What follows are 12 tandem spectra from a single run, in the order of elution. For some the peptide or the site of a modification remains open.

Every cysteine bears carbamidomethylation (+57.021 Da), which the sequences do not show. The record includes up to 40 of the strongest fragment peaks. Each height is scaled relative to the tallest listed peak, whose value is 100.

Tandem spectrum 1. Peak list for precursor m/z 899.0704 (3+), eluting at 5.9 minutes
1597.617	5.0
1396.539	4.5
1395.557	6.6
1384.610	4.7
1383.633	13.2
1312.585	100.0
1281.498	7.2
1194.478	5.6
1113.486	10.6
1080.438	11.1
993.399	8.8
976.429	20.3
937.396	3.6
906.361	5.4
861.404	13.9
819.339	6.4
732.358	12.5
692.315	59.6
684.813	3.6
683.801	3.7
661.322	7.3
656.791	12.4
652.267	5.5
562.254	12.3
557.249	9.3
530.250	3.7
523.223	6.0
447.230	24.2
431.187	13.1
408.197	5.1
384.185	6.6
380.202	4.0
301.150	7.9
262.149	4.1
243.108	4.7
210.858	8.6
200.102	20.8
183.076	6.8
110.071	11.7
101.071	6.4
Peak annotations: none made
Sequence: no confident match
Neutral mass: 2694.189 Da

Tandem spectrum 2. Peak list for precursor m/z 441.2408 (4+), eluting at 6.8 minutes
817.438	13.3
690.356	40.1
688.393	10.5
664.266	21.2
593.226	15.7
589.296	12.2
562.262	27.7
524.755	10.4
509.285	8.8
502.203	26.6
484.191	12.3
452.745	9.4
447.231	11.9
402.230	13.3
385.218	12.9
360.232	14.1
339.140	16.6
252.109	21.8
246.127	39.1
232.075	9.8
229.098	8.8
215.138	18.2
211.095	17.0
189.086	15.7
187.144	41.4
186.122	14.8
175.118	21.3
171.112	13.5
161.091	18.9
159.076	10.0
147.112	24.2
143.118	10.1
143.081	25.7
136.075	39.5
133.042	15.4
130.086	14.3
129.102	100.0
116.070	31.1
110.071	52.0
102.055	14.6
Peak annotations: {"175.118": "y1", "817.438": "y7", "452.745": "y8^2", "509.285": "y9^2", "133.042": "C(cam) immonium"}
Sequence: KCSAGLKLSNLMNLGR
Est. probability: 60%
Neutral mass: 1760.934 Da

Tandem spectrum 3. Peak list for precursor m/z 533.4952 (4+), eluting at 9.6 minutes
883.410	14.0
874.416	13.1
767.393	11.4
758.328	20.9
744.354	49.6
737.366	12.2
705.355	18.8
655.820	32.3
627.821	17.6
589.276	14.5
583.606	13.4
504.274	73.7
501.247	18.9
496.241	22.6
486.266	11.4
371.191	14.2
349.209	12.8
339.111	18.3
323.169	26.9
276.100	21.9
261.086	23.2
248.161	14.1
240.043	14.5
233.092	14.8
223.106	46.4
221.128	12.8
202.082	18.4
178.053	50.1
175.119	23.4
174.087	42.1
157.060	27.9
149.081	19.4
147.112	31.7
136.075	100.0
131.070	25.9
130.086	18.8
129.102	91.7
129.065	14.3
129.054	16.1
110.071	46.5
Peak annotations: none made
Sequence: no peptide assigned
Neutral mass: 2129.952 Da

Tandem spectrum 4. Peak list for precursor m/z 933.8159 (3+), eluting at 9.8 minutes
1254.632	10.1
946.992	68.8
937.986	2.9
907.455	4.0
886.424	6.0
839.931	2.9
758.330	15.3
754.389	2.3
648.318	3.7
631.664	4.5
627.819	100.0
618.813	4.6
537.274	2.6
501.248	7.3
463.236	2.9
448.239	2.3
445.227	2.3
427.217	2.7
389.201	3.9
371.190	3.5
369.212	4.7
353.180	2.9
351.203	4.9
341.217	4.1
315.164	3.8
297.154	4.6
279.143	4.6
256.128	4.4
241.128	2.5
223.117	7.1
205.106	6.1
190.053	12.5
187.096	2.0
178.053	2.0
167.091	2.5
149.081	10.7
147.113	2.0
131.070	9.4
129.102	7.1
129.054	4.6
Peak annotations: none made
Sequence: none found
Neutral mass: 2798.426 Da

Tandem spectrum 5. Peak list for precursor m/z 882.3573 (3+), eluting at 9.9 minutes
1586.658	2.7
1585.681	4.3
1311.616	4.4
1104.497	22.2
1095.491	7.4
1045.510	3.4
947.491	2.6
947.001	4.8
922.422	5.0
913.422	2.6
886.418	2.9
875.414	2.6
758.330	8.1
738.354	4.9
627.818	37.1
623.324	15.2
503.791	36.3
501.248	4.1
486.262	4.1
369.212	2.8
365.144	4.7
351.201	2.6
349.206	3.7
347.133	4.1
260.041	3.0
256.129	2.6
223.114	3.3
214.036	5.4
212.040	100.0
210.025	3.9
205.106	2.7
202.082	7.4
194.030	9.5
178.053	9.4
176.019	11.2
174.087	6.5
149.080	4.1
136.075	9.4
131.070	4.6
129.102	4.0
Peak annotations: none made
Sequence: no confident match
Neutral mass: 2644.050 Da

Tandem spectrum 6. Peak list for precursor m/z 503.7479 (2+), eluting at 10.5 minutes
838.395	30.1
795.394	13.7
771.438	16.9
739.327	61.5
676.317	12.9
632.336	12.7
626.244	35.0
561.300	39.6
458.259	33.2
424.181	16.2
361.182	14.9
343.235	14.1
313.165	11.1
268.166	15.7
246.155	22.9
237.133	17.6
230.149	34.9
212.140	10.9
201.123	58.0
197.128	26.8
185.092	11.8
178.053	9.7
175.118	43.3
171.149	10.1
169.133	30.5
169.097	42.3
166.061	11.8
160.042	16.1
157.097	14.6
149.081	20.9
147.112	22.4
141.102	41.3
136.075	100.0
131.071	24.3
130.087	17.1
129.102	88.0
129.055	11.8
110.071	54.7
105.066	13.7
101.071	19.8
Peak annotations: none made
Sequence: no peptide assigned
Neutral mass: 1005.481 Da

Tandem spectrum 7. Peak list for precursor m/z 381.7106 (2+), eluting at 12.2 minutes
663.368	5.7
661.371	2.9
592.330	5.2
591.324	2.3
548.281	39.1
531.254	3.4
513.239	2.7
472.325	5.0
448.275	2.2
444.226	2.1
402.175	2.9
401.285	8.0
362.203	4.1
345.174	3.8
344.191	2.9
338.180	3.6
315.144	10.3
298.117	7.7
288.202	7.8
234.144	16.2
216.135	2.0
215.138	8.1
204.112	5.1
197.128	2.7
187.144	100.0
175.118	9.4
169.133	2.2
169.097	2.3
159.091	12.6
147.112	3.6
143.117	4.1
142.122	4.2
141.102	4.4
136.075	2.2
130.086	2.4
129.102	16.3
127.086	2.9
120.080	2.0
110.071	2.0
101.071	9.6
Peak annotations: {"147.112": "y1", "362.203": "y4", "548.281": "y5", "661.371": "y6", "215.138": "b2", "129.102": "y1-18", "130.086": "y1-17", "344.191": "y4-18", "345.174": "y4-17", "531.254": "y5-17", "197.128": "b2-18", "187.144": "a2", "402.175": "internal WGTG", "159.091": "W immonium"}
Sequence: TLWGTGK
Est. probability: 80%
Neutral mass: 761.407 Da

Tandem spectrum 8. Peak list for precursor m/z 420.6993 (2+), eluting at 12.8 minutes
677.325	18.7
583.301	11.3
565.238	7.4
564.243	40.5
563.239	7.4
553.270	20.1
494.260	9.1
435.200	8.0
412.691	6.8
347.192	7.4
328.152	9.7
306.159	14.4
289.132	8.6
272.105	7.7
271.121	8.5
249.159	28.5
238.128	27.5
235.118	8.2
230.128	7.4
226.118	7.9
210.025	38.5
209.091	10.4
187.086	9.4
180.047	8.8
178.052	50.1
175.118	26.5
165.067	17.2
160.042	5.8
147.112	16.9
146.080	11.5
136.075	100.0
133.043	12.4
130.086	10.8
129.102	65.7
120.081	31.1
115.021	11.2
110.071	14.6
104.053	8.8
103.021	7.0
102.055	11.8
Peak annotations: {"147.112": "y1", "347.192": "y3", "565.238": "b5", "129.102": "y1-18", "130.086": "y1-17", "102.055": "E immonium", "104.053": "M immonium"}
Sequence: KM(ox)AM(ox)AEK
Est. probability: 25%
Neutral mass: 839.384 Da

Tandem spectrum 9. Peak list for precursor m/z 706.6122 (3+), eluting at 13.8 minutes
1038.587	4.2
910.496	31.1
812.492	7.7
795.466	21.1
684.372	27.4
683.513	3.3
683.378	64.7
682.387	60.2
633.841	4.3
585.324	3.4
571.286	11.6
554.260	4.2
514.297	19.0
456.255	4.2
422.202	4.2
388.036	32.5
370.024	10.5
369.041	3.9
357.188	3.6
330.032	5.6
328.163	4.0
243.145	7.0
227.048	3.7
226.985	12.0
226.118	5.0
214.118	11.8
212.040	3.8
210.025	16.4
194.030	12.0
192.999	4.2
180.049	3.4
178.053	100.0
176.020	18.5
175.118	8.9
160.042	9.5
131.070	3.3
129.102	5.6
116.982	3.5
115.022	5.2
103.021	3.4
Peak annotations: none made
Sequence: not identified
Neutral mass: 2116.815 Da

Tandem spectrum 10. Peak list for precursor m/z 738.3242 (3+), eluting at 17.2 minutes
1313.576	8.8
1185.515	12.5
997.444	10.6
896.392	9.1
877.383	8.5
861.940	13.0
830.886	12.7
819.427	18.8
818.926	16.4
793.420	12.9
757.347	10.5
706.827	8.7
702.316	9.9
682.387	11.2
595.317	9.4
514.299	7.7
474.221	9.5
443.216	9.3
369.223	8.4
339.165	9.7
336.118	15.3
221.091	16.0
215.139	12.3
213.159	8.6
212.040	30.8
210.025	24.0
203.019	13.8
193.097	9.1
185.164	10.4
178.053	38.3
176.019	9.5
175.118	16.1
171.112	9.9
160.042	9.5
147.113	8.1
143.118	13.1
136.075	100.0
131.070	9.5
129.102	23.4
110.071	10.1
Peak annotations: none made
Sequence: unassigned
Neutral mass: 2211.951 Da

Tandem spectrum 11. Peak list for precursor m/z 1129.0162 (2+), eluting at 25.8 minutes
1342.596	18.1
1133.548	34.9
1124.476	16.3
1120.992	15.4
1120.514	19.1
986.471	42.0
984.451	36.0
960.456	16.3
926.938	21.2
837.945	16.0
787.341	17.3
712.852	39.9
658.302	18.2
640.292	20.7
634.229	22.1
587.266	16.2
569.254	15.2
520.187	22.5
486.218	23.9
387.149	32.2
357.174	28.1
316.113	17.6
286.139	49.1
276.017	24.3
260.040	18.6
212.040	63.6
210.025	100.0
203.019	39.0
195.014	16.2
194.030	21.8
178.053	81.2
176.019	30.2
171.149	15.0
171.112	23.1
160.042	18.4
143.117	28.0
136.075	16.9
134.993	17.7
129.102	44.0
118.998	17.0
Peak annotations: none made
Sequence: unknown
Neutral mass: 2256.018 Da

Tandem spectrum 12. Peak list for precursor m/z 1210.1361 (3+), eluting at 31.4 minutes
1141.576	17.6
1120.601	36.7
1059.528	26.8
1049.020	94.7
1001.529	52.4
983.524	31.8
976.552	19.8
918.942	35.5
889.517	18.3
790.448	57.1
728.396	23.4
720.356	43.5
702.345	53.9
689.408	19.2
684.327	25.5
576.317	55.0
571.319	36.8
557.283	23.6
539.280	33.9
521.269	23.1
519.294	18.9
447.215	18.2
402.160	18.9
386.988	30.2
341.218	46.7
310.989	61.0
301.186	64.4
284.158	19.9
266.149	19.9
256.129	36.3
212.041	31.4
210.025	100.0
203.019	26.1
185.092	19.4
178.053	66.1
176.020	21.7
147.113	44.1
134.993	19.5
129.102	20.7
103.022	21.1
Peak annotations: none made
Sequence: no reliable match
Neutral mass: 3627.386 Da

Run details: The sample was taken from Mus musculus. The study asks what the late chromatoid body does in elongating mouse spermatids, by identifying proteins that interact with its marker kinase TSSK2. TSSK2 complexes were immunoprecipitated from adult mouse testis lysate in two replicates and compared with a control mouse IgG immunoprecipitation by LC-MS/MS. Testis lysate in 1% Triton X-100; co-IP with anti-TSSK2 or mouse IgG on Protein G Dynabeads; on-bead digestion; nano-LC C18 40 min gradient; Q Exactive HF DDA top-10 HCD; Mascot/Proteome Discoverer search. Experimental condition: strain: C57BL/6; material: testis lysate; treatment: anti-TSSK2 immunoprecipitation; extract: co-immunoprecipitation on Protein G beads. The peptides result from digestion with trypsin. Spectra were acquired by HCD fragmentation; the instrument was Q Exactive HF.